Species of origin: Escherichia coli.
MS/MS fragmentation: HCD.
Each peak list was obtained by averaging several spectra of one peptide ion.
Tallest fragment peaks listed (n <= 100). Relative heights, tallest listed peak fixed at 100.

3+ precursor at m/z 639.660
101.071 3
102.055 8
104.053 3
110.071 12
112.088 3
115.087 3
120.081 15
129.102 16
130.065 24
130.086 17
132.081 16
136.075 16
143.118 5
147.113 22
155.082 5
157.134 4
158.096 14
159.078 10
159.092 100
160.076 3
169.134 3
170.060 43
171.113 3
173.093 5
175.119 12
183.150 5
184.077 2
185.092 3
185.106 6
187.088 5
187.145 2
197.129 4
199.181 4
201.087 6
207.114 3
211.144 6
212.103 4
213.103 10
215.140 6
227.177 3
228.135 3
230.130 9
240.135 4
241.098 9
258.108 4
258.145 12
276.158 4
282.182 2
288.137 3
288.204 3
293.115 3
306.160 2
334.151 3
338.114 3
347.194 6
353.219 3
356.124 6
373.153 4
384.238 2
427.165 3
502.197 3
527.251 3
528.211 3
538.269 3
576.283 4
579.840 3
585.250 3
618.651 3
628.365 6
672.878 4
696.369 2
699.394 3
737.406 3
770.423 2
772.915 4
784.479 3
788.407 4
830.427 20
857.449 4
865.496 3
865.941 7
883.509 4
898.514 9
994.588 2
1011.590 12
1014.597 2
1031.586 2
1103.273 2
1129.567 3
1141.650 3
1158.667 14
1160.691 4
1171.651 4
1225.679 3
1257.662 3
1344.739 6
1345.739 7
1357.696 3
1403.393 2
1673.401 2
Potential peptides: {"WADAEWFLNRPALAEK": "99%"}
Modifications: none
Explained intensity: 55%
Cleavages seen: 13 of 15
Protein match: Aconitate hydratase B (acnB, P36683)
Taxon: Escherichia coli
Stretches of unproven order: P11-L13
Identified fragments: 102.055 imm E | 112.088 imm R-NH3 | 120.081 imm F | 129.102 y1-H2O | 130.065 y2-NH3(2+) | 130.086 y1-NH3 | 147.113 y1 | 159.092 imm W | 173.093 int(AE-CO) | 201.087 int(AE) | 228.135 int(LN) | 230.130 a2 | 258.108 int(ADA) | 258.145 y2-H2O | 276.158 y2 | 282.182 int(PAL) | 306.160 int(WF-CO) | 334.151 int(WF) | 347.194 y3 | 353.219 int(PALA) | 373.153 b3 | 384.238 y7-NH3(2+) | 502.197 int(DAEW) | 576.283 int(EWFL) | 579.840 y10(2+) | 628.365 y6 | 672.878 y11(2+) | 737.406 y12(2+) | 772.915 y13(2+) | 784.479 y7 | 830.427 y14(2+) | 857.449 y15-NH3(2+) | 865.941 y15(2+) | 898.514 y8 | 994.588 y9-NH3 | 1011.590 y9 | 1141.650 y10-NH3 | 1158.667 y10 | 1344.739 y11 | 1345.739 y11 13C